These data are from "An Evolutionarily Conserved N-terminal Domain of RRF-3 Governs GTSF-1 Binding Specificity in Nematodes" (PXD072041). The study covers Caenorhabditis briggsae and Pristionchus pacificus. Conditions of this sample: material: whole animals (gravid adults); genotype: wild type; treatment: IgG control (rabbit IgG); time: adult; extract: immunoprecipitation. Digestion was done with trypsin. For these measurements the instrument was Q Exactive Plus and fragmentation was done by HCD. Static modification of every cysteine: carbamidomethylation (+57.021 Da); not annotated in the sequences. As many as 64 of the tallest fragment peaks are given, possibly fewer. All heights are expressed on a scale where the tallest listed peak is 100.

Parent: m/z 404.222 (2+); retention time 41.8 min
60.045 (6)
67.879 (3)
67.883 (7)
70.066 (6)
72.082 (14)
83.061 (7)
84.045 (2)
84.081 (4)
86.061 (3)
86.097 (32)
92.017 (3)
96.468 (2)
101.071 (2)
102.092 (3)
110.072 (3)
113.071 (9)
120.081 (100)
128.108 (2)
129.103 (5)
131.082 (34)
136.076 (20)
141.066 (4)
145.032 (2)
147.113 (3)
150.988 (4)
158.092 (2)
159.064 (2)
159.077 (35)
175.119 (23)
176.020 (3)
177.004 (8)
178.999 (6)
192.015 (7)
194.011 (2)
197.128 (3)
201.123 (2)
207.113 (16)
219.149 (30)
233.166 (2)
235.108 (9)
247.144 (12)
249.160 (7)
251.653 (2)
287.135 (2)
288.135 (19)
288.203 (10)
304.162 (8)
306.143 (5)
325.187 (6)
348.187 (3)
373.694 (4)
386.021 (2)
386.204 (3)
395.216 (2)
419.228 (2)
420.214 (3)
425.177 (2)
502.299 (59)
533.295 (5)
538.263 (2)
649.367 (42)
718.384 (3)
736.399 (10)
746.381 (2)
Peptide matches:
- ASFVVER (very likely)
Modified residues: none
Chemical formula: C36H58N10O11
Bonds covered: 5 of 6
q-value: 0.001
Interpreted peaks: 60.05 [imm S], 72.08 [imm V], 84.05 [imm E-H2O], 120.08 [imm F], 131.08 [a2], 141.07 [b2-H2O], 158.09 [y1-NH3], 159.08 [b2], 175.12 [y1], 207.11 [internal-SF-CO], 219.15 [internal-FV-CO], 235.11 [internal-SF], 247.14 [internal-FV], 251.65 [y4++], 287.14 [y2-NH3], 288.14 [b3-H2O], 304.16 [y2], 306.14 [b3], 325.19 [y5++], 386.20 [y3-NH3], 395.22 [precursor-H2O++], 502.30 [y4], 649.37 [y5], 718.38 [y6-H2O], 736.40 [y6]